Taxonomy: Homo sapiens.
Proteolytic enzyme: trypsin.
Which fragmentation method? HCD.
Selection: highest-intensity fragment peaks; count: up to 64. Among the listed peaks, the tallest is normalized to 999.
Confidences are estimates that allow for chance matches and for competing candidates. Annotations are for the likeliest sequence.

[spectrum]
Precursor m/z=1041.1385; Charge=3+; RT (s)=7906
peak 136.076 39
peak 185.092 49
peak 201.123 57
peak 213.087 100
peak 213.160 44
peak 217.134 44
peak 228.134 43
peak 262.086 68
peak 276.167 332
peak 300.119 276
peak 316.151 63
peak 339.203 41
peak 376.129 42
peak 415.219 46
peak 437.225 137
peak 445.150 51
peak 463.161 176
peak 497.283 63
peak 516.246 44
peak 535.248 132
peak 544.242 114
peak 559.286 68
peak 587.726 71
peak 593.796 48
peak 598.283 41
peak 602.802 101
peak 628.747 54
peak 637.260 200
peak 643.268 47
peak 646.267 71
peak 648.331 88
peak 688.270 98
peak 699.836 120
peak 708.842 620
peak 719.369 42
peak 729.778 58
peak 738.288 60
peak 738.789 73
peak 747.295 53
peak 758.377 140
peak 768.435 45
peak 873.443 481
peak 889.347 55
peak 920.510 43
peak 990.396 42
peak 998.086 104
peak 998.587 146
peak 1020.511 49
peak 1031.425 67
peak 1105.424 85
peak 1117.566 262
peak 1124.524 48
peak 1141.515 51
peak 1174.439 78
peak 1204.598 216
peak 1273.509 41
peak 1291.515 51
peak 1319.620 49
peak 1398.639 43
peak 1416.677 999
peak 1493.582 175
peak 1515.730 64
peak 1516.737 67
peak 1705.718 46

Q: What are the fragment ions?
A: 276.17 = y2 | 535.25 = y5 | 648.33 = y6 | 719.37 = y7 | 873.44 = y9 | 437.23 = y9^2 | 1020.51 = y10 | 1117.57 = y11 | 559.29 = y11^2 | 1204.60 = y12 | 602.80 = y12^2 | 1319.62 = y13 | 1416.68 = y14 | 708.84 = y14^2 | 758.38 = y15^2 | 262.09 = b2 | 376.13 = b3 | 463.16 = b4 | 688.27 = b6 | 889.35 = b8 | 990.40 = b9 | 1105.42 = b10 | 1291.52 = b12 | 1493.58 = b14 | 593.80 = y12-H2O^2 | 699.84 = y14-H2O^2 | 445.15 = b4-H2O | 1174.44 = b11-H2O | 1273.51 = b12-H2O | 185.09 = internal SP | 213.09 = internal PD | 213.16 = internal IV | 300.12 = internal PDS | 316.15 = internal SDI | 339.20 = internal PGAL | 415.22 = internal VSDI | 544.24 = internal PDSPF | 643.27 = internal PQNSTD

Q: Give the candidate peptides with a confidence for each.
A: TC[Carbamidomethyl]NSPQNSTDSVSDIVPDSPFPGALGSDTR
Est. probability: 0.99

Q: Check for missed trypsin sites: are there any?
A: Zero missed sites.

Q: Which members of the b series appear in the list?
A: b2, b3, b4, b6, b8, b9, b10, b12 and b14.